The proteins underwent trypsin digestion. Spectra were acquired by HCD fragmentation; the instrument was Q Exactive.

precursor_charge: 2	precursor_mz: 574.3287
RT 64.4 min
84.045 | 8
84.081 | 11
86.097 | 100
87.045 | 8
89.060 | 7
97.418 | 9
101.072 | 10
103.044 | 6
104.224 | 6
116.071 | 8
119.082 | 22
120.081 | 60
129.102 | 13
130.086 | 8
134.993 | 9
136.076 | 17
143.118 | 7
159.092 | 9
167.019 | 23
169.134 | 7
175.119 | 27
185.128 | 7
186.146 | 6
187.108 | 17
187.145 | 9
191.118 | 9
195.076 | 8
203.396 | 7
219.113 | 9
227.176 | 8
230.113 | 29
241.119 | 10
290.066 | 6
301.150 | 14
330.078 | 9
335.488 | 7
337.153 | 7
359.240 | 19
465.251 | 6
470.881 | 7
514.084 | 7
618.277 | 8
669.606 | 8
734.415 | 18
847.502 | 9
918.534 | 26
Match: TQALIFDAIR (confidence 50%); TQALIFDALR (confidence 50%)
Precursor neutral mass: 1146.643 Da
Fragment ions for the leading candidate: 175.12 is y1, 359.24 is y3, 734.42 is y6, 847.50 is y7, 918.53 is y8, 230.11 is b2, 301.15 is b3, 185.13 is int AL, 227.18 is int LI, 84.05 is immonium Q-NH3, 86.10 is immonium L/I, 101.07 is immonium Q, 120.08 is immonium F